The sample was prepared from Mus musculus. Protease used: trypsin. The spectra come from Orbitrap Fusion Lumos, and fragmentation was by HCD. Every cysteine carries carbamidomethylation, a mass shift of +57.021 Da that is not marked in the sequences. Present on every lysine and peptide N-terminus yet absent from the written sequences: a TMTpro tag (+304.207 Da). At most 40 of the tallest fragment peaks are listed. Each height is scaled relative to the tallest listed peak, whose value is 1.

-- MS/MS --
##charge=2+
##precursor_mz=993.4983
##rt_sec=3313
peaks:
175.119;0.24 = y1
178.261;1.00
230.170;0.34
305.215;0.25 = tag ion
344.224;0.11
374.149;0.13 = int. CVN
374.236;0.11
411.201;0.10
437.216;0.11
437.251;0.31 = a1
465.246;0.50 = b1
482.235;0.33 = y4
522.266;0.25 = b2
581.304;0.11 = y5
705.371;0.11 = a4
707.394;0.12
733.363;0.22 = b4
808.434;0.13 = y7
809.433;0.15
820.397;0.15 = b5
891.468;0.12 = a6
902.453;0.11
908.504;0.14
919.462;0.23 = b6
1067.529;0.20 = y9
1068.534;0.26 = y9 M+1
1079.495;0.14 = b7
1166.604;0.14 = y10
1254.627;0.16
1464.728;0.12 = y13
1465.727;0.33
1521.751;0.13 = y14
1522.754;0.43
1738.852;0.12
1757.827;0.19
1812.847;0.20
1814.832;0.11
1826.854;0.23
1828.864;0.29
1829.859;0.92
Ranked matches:
* CGPNSVCVNLVGSYR 0.99
Modified residues: only the fixed ones
Calculated mass: 1984.9784 Da
Precursor mass error: +1.9 ppm
Cleavages seen: 10 of 14
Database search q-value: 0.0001
Residues the ladder does not order: P3-N4, N9-L10, G12-Y14